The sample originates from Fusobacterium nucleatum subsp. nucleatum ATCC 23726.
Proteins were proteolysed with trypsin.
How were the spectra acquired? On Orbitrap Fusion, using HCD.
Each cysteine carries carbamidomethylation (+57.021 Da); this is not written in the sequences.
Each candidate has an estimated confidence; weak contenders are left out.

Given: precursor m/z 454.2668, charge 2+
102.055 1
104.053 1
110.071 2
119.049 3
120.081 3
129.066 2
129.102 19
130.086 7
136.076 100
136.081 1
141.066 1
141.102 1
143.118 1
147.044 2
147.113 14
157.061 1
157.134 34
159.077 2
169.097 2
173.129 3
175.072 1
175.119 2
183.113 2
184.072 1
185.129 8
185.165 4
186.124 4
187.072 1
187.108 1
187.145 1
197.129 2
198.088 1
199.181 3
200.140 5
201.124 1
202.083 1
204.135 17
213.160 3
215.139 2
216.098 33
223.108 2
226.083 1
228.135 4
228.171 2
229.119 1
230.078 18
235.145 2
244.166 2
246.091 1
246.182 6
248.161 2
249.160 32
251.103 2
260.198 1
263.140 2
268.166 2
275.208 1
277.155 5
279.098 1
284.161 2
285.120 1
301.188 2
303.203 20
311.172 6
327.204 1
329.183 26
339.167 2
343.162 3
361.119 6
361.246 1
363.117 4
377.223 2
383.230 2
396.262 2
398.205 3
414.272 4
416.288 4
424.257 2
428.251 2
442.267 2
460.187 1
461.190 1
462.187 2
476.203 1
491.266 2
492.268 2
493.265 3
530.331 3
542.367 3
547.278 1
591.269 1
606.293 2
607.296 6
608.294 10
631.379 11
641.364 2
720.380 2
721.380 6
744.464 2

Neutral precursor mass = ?
Using (m/z − 1.00728) × 2, the mass is 906.519 Da.

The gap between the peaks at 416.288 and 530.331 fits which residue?
With a residue mass of 114.043, asparagine (N) matches the gap of 114.043.

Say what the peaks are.
y1 +K at 147.113; y2 +G at 204.135; y3 +V at 303.203; y4 +I at 416.288; y5 +N at 530.331; y6 +T at 631.379; y7 +L at 744.464; b2 +YL at 277.155; y1-18 at 129.102; y1-17 at 130.086; y2-18 at 186.124; y2-17 at 187.108; a2 at 249.160; IV-28 internal at 185.165; LT-28 internal at 187.145; LT-18 internal at 197.129; TN-18 internal at 198.088; NI-28 internal at 200.140; IV internal at 213.160; LT internal at 215.139; TN internal at 216.098; NI internal at 228.135; LTN-18 internal at 311.172; NIV internal at 327.204; LTN internal at 329.183; TNIV internal at 428.251; LTNI internal at 442.267; imm(Y) at 136.076

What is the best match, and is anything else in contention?
YLTNIVGK, probability 0.99

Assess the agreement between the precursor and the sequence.
The expected m/z is 454.2660, making the error +1.7 ppm.